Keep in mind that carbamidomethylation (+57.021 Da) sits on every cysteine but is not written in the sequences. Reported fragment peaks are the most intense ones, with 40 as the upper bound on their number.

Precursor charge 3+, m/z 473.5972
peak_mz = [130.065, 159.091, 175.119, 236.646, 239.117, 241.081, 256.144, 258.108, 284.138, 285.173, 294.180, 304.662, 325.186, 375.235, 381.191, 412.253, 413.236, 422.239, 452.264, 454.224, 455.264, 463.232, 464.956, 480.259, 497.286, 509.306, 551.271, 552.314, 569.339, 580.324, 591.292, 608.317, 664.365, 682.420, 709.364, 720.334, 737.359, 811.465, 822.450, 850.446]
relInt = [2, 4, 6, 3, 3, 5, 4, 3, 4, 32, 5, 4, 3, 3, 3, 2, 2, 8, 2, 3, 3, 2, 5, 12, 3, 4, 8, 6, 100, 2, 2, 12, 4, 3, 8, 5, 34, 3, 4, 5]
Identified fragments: 175.12 y1+ +R, 375.24 y3+ +SL, 236.65 y4++ +P, 569.34 y5+ +P, 285.17 y5++, 682.42 y6+ +L, 811.47 y7+ +E, 284.14 b2+ +WP, 381.19 b3+ +P, 480.26 b4+ +V, 608.32 b5+ +Q, 737.36 b6+ +E, 850.45 b7+ +L, 455.26 y4-NH3+, 552.31 y5-NH3+, 591.29 b5-NH3+, 720.33 b6-NH3+, 256.14 a2+, 452.26 a4+, 580.32 a5+, 709.36 a6+, 822.45 a7+, 258.11 int QE, 294.18 int PPV, 325.19 int PVQ, 422.24 int PPVQ, 664.37 int PPVQEL, 159.09 imm W
Top candidate: WPPVQELPPSLR, probability 99%
Mods: none
Molecular formula: C67H103N17O17
Cleavages seen: 9 of 11
Taxon: Homo sapiens
Observed mass: 1417.770 Da
Order taken from the database: W1-P2, S10-L11

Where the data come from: In terms of species, the sample is from Homo sapiens. Fragmentation technique: HCD.